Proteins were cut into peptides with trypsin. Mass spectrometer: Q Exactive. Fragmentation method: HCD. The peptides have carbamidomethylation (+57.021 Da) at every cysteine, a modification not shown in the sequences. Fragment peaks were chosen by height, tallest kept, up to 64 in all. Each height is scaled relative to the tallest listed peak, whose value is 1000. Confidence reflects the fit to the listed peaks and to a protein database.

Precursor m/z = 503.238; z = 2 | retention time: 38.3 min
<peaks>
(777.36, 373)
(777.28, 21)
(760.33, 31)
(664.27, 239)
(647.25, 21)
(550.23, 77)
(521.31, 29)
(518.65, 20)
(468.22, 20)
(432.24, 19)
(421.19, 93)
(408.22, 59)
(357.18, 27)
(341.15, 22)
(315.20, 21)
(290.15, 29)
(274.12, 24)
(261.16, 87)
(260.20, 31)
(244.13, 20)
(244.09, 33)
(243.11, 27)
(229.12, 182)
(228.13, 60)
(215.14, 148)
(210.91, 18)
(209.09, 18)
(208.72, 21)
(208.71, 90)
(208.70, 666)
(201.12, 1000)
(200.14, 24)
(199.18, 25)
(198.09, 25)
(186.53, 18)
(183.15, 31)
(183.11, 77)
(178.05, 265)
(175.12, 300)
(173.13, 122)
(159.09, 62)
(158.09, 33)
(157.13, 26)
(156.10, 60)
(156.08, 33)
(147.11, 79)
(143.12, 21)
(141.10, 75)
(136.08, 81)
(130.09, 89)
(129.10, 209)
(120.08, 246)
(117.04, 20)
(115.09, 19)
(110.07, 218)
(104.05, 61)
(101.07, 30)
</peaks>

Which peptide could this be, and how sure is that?
DILNEMDR (99%)

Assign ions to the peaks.
104.05,M immonium
158.09,y1-NH3
175.12,y1
200.14,internal-LN-CO
201.12,a2
228.13,internal-LN
229.12,b2
244.09,internal-NE
290.15,y2
357.18,internal-LNE
421.19,y3
550.23,y4
647.25,y5-NH3
664.27,y5
760.33,y6-NH3
777.36,y6